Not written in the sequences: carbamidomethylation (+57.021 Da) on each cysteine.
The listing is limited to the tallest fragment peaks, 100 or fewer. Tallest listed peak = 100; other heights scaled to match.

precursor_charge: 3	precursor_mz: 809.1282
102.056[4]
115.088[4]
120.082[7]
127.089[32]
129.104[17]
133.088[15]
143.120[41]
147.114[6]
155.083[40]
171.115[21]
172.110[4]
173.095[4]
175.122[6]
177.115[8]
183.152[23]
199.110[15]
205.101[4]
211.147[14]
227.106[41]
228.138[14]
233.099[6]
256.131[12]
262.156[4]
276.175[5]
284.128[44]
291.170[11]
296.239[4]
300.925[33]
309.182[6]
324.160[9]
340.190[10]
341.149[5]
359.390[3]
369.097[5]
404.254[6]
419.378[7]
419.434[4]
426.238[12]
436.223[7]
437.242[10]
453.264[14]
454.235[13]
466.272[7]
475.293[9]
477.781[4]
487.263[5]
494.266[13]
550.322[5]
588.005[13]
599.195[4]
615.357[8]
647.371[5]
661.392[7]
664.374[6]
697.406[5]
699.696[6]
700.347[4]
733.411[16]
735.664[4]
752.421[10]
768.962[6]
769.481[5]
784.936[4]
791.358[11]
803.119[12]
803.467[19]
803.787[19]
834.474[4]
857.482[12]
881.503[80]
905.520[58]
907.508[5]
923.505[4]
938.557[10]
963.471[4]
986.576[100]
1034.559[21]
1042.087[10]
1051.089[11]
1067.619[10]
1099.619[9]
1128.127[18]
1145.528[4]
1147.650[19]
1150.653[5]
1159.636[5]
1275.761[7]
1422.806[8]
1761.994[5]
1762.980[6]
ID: GLGPEPIPELFKLEPFSVALGSK 99%
Mods: none
Formula: C115H181N25O32
Precursor error: +13.3 ppm
Share of listed intensity explained: 70%
Source protein: Formamidopyrimidine-DNA glycosylase (mutM, A0AAW9K5T7)
Measured neutral mass: 2424.363 Da
Labelled peaks:
y18(2+) 986.576
y16(2+) 881.503
y9 905.520
int. GPE 284.128
a2 143.120
int. PE 227.106
int. GP 155.083
int. GP-CO 127.089
int. PI-CO 183.152
b2 171.115
y10 1034.559
y11 1147.650
y21(2+) 1128.127
y1-H2O 129.104
int. PE-CO 199.110
int. PI 211.147
b3 228.138
y9(2+) 453.264
b5 454.235
precursor-H2O(3+) 803.119
a5 426.238
y3 291.170
y19(2+) 1051.089
y19-H2O(2+) 1042.087
int. EPI 340.190
b14-NH3(2+) 752.421
int. PEPI 437.242
y5 475.293
y20(2+) 1099.619
int. PEP 324.160
y13 1422.806
int. PELFK 615.357
F immonium 120.082
b5-H2O 436.223
y7 661.392
y12 1275.761
y1 147.114
b7 664.374
y4 404.254
int. PELF 487.263
int. FK 276.175
y16 1761.994
E immonium 102.056

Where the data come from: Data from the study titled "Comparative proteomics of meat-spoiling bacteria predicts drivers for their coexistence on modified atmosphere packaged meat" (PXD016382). The sample: material: bacterial cells; medium: meat simulation medium; time: exponential growth phase. Peptides were generated by digestion with trypsin. Mass spectrometer: Q Exactive HF-X. Fragmentation method: HCD.